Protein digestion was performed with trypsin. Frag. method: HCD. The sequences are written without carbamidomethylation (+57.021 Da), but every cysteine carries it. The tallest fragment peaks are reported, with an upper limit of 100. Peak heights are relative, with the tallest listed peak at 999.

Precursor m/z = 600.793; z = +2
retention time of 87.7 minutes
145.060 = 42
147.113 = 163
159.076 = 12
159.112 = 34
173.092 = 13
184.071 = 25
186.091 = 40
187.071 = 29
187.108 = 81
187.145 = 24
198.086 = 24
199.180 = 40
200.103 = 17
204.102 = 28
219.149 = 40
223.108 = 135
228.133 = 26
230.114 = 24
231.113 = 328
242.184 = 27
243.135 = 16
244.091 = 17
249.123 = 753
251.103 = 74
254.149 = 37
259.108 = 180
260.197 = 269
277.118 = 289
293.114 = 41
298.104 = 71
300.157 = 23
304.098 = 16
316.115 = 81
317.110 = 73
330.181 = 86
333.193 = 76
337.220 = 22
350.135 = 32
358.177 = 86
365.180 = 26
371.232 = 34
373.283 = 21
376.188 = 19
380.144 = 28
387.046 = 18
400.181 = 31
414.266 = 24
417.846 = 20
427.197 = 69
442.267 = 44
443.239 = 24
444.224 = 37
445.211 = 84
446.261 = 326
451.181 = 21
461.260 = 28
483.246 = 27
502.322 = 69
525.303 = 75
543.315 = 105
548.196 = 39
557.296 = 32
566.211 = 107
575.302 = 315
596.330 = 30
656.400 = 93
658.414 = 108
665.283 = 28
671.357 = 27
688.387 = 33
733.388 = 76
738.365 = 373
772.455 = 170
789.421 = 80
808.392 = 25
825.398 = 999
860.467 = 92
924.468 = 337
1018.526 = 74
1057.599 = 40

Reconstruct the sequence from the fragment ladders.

The precursor at m/z 600.793 with charge 2+ has a neutral mass of 1199.571 Da.

Stepping through the y ions from the C-terminus, beginning from water plus a proton (19.018):
y1 147.113: +128.095 = K
y2 260.197: +113.084 = L/I
y 446.261: +186.064 = tentatively W, or A + D, or E + G, order unknown
y 575.302: +129.041 = E
y 738.365: +163.063 = Y
y 825.398: +87.033 = S
y 924.468: +99.070 = V
Subtract the last y ion from the whole peptide (MH+): 276.11 = tentatively E + F, order unknown

b ions read from the N-terminal end; the starting point is a proton (1.007):
b2 277.118: +276.111 = tentatively E + F, order unknown
b3 376.188: +99.070 = V

From these steps alone: [gap 276.111]VSYE[gap 186.064]LK. L is written for L/I.

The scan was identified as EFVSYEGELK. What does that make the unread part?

The gap of 276.111 is EF, calculated 276.111.
The gap of 186.064 is GE, calculated 186.064.
Its calculated mass is 1199.571 Da, and the precursor gives 1199.571.

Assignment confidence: 99%
Ions assigned:
147.113,y1
159.076,internal EG-CO
159.112,internal VS-CO
187.071,internal EG
187.108,internal VS
223.108,internal SY-CO
242.184,y2-H2O
243.135,internal EL
249.123,a2
251.103,internal SY
259.108,b2-H2O
260.197,y2
277.118,b2
293.114,internal YE
298.104,internal EGE-H2O
300.157,internal GEL
316.115,internal EGE
350.135,internal YEG
358.177,b3-H2O
371.232,y3-H2O
376.188,b3
380.144,internal SYE
445.211,b4-H2O
446.261,y4
557.296,y5-H2O
575.302,y5
738.365,y6
825.398,y7
924.468,y8